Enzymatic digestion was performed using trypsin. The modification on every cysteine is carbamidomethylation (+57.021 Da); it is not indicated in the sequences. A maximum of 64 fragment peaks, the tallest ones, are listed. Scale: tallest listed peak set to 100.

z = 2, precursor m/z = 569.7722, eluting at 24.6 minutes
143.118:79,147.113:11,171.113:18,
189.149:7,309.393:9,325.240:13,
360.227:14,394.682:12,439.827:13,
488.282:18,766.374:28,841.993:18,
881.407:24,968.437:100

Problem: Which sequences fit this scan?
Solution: GISDYDQGGVK (very strong)

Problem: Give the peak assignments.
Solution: 143.118 [a2] | 147.113 [y1] | 171.113 [b2] | 360.227 [y4] | 488.282 [y5] | 766.374 [y7] | 881.407 [y8] | 968.437 [y9]

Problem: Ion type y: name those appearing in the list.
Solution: y1, y4, y5, y7, y8 and y9.